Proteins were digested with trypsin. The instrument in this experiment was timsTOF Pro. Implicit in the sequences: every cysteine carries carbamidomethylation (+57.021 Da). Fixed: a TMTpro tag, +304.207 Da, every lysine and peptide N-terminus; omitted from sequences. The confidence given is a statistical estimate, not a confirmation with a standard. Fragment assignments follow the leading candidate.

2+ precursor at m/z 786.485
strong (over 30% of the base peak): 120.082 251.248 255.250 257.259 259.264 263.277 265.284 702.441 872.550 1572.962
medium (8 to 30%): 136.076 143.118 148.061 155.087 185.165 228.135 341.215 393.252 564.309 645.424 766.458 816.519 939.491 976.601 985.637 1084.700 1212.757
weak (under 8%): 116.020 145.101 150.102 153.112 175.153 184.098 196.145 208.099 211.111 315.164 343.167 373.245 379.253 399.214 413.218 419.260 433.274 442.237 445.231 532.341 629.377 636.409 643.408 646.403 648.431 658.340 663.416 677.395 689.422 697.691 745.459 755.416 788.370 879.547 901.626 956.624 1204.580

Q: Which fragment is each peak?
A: 148.061 [y1]; 433.274 [b1]; 532.341 [b2]; 645.424 [b3]; 702.441 [b4]; 872.550 [b6]; 985.637 [b7]; 1084.700 [b8]; 1212.757 [b9]; 228.135 [int. GLG]; 341.215 [int. LVQ]

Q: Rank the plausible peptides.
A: QVLGLGLVQLVE, almost certain